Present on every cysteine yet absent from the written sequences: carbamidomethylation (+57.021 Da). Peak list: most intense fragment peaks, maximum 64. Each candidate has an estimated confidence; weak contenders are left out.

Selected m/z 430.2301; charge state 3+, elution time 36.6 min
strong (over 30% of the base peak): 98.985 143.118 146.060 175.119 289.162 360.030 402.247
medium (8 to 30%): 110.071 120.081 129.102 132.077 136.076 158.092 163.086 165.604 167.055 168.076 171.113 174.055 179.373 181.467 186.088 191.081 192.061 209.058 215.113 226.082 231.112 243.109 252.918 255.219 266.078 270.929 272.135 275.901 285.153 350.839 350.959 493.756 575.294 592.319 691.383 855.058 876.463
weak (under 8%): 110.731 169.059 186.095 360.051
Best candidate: GINQGQVW(kyn)IGGR (90%)
Modifications: oxidation to kynurenine on W8
Chemical formula: C55H89N19O17
Calculated mass: 1287.6684 Da
Mass error: +0.1 ppm
Matched intensity: 45%
Protein match: Bone marrow proteoglycan (Prg2, Q63189)
Location: 156-167
Measured neutral mass: 1287.668 Da
Order not fixed by the main ion series: G1-I2, G5-Q6
Peak labels:
  143.12 a2
  158.09 y1-NH3
  171.11 b2
  175.12 y1
  186.09 internal-QG
  215.11 y2-NH3
  243.11 internal-NQ
  272.14 y3-NH3
  285.15 b3
  289.16 y3
  402.25 y4
  575.29 y5-NH3
  592.32 y5
  691.38 y6
  876.46 y8

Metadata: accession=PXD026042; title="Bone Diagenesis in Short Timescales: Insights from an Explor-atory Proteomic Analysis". The sample was taken from Rattus rattus. enzyme=trypsin. Acquired on Q Exactive HF.